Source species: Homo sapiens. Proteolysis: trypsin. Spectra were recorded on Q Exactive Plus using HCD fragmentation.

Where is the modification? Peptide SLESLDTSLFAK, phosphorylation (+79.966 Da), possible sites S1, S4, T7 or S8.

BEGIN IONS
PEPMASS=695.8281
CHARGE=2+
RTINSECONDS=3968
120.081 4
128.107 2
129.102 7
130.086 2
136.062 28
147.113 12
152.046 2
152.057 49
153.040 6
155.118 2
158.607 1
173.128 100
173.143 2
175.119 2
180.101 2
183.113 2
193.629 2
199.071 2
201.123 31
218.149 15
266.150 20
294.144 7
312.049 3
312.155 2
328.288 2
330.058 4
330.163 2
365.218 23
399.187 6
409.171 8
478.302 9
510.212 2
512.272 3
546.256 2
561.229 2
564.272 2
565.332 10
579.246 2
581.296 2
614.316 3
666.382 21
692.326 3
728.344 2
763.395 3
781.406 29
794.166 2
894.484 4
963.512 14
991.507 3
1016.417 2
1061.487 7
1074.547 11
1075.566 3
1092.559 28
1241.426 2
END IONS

Compatible with b3 at 330.163 and y9 at 1061.487: S4. Not compatible: S1. y6 at 666.382, y7 at 781.406 and y8 at 894.484 can be explained by S4 but not by T7. Putting the modification on S4 matches y5 at 565.332, y6 at 666.382 and y7 at 781.406; putting it on S8 does not. SLES[+79.9663]LDTSLFAK, with S4 as the site.

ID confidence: 0.99
Interpreted peaks: 147.113 (y1), 218.149 (y2), 365.218 (y3), 478.302 (y4), 565.332 (y5), 666.382 (y6), 781.406 (y7), 894.484 (y8), 1061.487 (y9), 201.123 (b2), 330.163 (b3), 129.102 (y1-H2O), 130.086 (y1-NH3), 763.395 (y7-H2O), 963.512 (y9-H3PO4), 1092.559 (y10-H3PO4), 183.113 (b2-H2O), 312.155 (b3-H2O), 399.187 (b4-H3PO4), 512.272 (b5-H3PO4), 728.344 (b7-H3PO4), 173.128 (a2), 120.081 (immonium F)